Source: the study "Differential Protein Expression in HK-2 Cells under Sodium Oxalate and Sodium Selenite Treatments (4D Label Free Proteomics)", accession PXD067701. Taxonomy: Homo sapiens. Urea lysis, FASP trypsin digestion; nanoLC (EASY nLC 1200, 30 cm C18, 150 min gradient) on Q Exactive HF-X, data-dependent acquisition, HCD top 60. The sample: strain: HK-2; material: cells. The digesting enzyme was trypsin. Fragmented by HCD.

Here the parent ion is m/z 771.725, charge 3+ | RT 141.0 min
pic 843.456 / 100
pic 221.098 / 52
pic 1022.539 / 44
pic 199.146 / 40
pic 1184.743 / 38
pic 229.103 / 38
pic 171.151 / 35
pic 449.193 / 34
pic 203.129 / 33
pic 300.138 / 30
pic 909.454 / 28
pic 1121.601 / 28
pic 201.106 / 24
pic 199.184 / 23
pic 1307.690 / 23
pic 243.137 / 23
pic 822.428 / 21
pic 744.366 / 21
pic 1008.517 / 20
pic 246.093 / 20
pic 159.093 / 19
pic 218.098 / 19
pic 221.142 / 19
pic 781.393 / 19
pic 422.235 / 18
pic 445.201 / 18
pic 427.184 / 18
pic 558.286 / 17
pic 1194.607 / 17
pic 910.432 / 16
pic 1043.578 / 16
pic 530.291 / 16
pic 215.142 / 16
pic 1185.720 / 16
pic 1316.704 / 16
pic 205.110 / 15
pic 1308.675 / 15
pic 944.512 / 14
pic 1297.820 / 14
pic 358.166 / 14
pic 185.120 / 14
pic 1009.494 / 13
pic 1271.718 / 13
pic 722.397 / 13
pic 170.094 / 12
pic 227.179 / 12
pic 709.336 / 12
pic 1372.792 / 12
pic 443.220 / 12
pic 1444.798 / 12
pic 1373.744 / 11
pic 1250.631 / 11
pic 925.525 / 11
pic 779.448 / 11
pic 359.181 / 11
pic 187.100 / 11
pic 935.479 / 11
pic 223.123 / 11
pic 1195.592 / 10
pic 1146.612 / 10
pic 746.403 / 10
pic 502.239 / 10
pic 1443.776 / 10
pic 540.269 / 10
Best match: LEDSLWVSLTDQHVQLPMAM (fairly high, 90%)
Formula: C102H161N25O32S2; Theoretical neutral mass: 2312.1181 Da; Cleavages seen: 7 of 19; Taxon: Homo sapiens; Peptide ends: one end was not made by the enzyme
Assignments:
y2	221.098
y4	449.193
b2	243.137
b3	358.166
b4	445.201
b5	558.286
b6	744.366
y8-NH3	909.454
b4-H2O	427.184
b5-H2O	540.269
a2	215.142
a5	530.291
imm W	159.093